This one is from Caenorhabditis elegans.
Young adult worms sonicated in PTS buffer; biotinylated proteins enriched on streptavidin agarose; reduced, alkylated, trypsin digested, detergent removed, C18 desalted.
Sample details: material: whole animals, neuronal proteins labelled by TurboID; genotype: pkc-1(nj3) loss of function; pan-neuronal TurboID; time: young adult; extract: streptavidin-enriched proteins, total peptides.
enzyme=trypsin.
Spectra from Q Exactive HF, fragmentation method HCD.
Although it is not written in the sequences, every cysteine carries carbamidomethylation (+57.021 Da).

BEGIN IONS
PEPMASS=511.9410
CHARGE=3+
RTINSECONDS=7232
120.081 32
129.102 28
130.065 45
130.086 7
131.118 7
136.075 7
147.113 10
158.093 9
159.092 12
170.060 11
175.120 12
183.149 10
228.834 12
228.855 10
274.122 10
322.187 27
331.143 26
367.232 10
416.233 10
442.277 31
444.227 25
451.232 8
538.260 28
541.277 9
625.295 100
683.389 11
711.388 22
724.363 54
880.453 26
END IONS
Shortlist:
* LCGIPIGVVSSEFR (confidence 99%)
Mods: only the fixed ones | Precursor error: -0.6 ppm | Bond coverage: 12 of 13 | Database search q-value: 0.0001 | Protein match: Acetyl-CoA carboxylase (pod-2, H2L0M0) | Position in protein: 1842-1855 | Species: Caenorhabditis elegans | Residues the ladder does not order: L1-C2
Peak identities:
175.120: y1
322.187: y2
451.232: y3
538.260: y4
625.295: y5
724.363: y6
880.453: y8
274.122: b2
331.143: b3
444.227: b4
541.277: b5
711.388: b7
158.093: y1-NH3
416.233: a4
683.389: a7
367.232: internal PIGV
120.081: imm(F)